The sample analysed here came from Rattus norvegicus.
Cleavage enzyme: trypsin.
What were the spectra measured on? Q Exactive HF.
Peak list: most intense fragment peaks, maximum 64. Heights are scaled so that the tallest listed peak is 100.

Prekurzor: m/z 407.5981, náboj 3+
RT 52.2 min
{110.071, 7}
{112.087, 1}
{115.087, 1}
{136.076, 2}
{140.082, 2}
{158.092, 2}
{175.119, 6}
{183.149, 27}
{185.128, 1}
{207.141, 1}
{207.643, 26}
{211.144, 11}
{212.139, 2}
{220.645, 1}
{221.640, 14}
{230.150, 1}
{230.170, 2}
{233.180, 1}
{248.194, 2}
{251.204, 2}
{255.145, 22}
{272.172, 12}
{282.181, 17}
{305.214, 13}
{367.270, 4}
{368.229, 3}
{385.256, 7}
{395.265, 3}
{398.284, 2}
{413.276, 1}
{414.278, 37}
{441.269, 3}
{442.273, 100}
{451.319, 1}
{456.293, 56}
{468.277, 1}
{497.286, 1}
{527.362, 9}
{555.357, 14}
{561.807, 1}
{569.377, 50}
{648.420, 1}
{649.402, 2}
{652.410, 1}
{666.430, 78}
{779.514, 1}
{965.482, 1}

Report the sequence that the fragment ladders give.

The precursor has m/z 407.5981 and charge 3+, which gives a neutral mass of 1219.772 Da.

Stepping through the y ions from the C-terminus, beginning from water plus a proton (19.018):
y1 175.119: +156.101 = R
y2 272.172: +97.053 = P
y3 385.256: +113.084 = L/I
y4 456.293: +71.037 = A
y5 569.377: +113.084 = L/I
y6 666.430: +97.053 = P
y7 779.514: +113.084 = L/I
End of the y ladder to MH+: 441.27 = H with the terminal +304.21

b series from the N-terminal end, starting value H+ (1.007):
b1 442.273: +441.266 = H with the terminal +304.21
b2 555.357: +113.084 = L/I
b3 652.410: +97.053 = P

Peptide matched to the spectrum: [+304.2071]-HIPLALPR, computed mass 1219.773 Da. The masses do not tell L from I, so that choice is not read from the ladders.

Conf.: almost certain
Assignments:
b1+ 442.273
y6+ 666.430
y4+ 456.293
y5+ 569.377
a1+ 414.278
IP-CO internal 183.149
y2-NH3+ 255.145
PLA internal 282.181
b1++ 221.640
b2+ 555.357
cleaved tag 305.214
y2+ 272.172
IP internal 211.144
a2+ 527.362
y3+ 385.256
imm H 110.071
y1+ 175.119
IPLA internal 395.265
y3-NH3+ 368.229
y6-NH3+ 649.402
y1-NH3+ 158.092
y7+ 779.514
LA internal 185.128
b3+ 652.410
imm R-NH3 112.087